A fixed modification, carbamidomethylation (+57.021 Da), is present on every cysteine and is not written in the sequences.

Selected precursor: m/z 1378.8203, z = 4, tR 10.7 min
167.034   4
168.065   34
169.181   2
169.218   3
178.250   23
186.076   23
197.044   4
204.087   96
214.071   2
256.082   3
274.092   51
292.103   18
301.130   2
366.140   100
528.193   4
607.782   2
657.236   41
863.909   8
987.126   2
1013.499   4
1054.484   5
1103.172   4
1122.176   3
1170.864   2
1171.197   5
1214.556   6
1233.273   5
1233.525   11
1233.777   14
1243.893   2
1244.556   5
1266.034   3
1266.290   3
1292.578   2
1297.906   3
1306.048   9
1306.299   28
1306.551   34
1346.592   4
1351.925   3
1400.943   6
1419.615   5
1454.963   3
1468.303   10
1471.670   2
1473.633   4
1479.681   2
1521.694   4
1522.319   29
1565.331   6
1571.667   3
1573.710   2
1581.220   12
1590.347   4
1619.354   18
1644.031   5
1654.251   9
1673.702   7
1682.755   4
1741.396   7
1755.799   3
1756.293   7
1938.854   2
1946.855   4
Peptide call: unidentified

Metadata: The sample was sourced from Homo sapiens. Conditions of this sample: material: blood plasma IgG; clinical group: healthy control. Digestion: trypsin. Spectra were acquired by HCD fragmentation; the instrument was Orbitrap Fusion Lumos.